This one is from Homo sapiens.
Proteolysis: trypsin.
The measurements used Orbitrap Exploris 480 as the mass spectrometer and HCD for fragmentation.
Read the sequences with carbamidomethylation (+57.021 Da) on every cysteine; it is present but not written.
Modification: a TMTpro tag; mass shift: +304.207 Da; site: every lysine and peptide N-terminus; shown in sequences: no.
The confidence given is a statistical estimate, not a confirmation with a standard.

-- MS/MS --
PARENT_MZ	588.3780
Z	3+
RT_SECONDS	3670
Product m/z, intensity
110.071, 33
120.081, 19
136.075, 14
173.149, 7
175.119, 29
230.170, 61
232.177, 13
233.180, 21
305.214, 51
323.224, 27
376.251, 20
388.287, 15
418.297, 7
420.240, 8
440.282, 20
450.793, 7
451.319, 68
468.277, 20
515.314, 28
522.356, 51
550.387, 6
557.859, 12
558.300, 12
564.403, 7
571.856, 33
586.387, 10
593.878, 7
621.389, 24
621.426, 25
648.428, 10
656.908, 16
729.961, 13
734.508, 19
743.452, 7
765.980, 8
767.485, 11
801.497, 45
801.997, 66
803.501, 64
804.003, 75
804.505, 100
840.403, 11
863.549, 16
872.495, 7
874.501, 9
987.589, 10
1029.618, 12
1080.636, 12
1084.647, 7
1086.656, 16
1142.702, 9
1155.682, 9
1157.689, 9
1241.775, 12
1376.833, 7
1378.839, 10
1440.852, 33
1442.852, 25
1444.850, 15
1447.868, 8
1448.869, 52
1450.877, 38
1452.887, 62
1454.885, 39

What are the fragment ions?
451.319 is y1, 305.214 is tag ion, 522.356 is y2, 571.856 is b4^2, 515.314 is b3^2, 621.426 is y3, 621.389 is b5^2, 468.277 is b1, 440.282 is a1, 734.508 is y4, 656.908 is b6^2, 863.549 is y5, 136.075 is immonium Y, 1029.618 is b3, 1241.775 is b5, 648.428 is y6^2, 1142.702 is b4, 450.793 is b2^2

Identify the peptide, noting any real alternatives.
YKELVAK
Confidence: very high, 99%

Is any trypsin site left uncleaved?
The count is 1, after K2.